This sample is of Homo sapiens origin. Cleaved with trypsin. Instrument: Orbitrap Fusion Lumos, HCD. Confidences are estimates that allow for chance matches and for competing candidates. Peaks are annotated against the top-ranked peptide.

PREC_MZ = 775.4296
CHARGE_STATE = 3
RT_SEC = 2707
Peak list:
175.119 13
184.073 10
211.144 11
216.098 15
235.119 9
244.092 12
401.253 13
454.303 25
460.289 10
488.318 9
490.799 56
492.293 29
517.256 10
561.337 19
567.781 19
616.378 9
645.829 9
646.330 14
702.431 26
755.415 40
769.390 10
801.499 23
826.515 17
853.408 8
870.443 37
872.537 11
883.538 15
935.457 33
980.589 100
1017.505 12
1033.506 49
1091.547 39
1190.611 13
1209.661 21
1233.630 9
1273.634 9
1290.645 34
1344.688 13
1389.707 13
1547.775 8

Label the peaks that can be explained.
* 175.119 = y1 +R
* 488.318 = y4 +LLS
* 616.378 = y5 +Q
* 826.515 = y7 +PL
* 883.538 = y8 +G
* 980.589 = y9 +P
* 490.799 = y9 2+
* 1209.661 = y12 +GGD
* 492.293 = b4
* 702.431 = b6 +PL
* 801.499 = b7 +V
* 401.253 = b7 2+
* 872.537 = b8 +A
* 1344.688 = b14
* 211.144 = internal LP
* 244.092 = internal ADG

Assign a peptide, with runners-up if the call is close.
1. HQLLPLVADGAGGDPGPLQLLSR, 99%

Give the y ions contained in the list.
y1, y4, y5, y7, y8, y9 and y12.

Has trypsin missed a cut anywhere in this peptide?
Count: 0.